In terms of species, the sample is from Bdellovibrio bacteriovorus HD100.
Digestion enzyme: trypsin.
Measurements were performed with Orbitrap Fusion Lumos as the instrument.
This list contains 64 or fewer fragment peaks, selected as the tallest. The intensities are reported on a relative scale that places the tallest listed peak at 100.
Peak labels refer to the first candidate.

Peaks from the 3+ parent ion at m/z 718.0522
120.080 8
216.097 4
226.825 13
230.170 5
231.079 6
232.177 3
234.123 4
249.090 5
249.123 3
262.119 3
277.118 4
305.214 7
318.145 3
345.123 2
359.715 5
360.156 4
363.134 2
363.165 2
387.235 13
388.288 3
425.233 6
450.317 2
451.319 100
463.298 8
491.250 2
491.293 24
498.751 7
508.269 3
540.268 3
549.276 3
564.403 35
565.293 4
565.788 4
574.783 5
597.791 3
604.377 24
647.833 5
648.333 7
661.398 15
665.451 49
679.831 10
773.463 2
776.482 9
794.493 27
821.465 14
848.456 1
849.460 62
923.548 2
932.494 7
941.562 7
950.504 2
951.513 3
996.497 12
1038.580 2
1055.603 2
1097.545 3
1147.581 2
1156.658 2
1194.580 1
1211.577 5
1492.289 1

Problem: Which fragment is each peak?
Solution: y1 (451.319), y2 (564.403), y3 (665.451), y4 (794.493), y5 (941.562), y6 (1055.603), y7 (1156.658), b1 (491.293), b2 (604.377), b3 (661.398), b5 (849.460), b6 (996.497), b7 (1097.545), b8 (1211.577), y4-H2O (776.482), y5-H2O (923.548), y6-NH3 (1038.580), b6-CH4SO (932.494), b8-CH4SO (1147.581), a1 (463.298), a5 (821.465), int(TN) (216.097), int(M[+15.9949]T-H2O) (231.079), int(NF-CO) (234.123), int(M[+15.9949]T) (249.090), int(FE-CO) (249.123), int(NF) (262.119), int(FE) (277.118), int(M[+15.9949]TN-H2O) (345.123), int(M[+15.9949]TN) (363.134), int(TNF) (363.165), int(FETI) (491.250), immonium F (120.080), tag ion (305.214)

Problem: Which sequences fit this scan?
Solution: [+304.2071]-WLGGMM[+15.9949]TNFETIK[+304.2071]
Certainty: 99%

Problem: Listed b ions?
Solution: b1, b2, b3, b5, b6, b7 and b8.

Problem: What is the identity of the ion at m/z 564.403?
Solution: m/z 564.403 represents y2, namely the last 2 residues (IK), charge 1+.